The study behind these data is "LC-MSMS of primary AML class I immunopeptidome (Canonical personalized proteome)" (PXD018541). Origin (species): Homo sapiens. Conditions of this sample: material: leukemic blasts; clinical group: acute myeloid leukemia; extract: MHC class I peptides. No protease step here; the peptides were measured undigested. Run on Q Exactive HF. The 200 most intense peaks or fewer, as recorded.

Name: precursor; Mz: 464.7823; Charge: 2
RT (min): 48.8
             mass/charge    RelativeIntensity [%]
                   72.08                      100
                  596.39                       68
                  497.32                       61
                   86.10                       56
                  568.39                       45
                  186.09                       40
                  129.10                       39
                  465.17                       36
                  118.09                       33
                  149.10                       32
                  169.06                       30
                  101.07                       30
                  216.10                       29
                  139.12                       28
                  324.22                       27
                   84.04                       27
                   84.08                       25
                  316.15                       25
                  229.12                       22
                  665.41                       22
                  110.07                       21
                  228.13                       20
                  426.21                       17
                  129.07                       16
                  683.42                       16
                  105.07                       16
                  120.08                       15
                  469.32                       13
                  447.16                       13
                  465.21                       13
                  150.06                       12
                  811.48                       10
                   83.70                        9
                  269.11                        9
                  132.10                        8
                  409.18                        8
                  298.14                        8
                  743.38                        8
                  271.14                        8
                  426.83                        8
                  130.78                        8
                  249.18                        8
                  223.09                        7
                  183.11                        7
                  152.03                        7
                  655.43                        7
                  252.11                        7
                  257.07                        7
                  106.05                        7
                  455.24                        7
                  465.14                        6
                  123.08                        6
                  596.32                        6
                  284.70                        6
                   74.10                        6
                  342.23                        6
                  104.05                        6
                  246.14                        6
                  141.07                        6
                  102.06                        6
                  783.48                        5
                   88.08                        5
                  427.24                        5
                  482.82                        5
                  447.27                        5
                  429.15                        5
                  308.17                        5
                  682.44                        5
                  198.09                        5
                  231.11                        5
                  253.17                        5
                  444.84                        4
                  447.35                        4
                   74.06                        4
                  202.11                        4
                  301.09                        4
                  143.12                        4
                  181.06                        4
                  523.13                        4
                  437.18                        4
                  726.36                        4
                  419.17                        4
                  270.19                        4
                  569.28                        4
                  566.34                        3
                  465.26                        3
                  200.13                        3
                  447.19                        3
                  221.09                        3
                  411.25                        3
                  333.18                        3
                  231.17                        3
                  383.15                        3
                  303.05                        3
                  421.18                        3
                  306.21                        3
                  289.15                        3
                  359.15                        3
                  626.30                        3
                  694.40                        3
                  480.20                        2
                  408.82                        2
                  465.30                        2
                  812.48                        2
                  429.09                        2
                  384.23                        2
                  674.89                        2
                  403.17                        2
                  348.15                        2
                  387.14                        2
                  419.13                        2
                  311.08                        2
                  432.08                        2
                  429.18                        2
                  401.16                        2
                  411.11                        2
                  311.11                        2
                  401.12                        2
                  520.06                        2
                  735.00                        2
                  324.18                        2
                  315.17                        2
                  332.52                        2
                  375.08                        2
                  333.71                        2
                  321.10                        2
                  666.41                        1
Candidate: IRGGIVSQV (confidence 99%)
Modifications: none; Chemical formula: C40H73N13O12; Calculated monoisotopic mass: 927.5502 Da; Backbone bonds with an ion: 6 of 8; Protein's organism: Homo sapiens; Neutral mass: 927.550 Da; Residues whose order the peaks leave open: I1-R2
Peak annotations:
  72.08 imm(V)
  84.04 imm(Q-NH3)
  86.10 imm(L/I)
  101.07 imm(Q)
  118.09 y(1)
  228.13 y(2)-H2O
  229.12 y(2)-NH3
  246.14 y(2)
  253.17 b(2)-NH3
  270.19 b(2)
  315.17 y(3)-H2O
  316.15 y(3)-NH3
  333.18 y(3)
  384.23 b(4)
  469.32 a(5)
  497.32 b(5)
  568.39 a(6)
  596.39 b(6)
  655.43 a(7)
  665.41 b(7)-H2O
  666.41 b(7)-H2O 13C
  683.42 b(7)
  783.48 a(8)
  811.48 b(8)
  812.48 b(8) 13C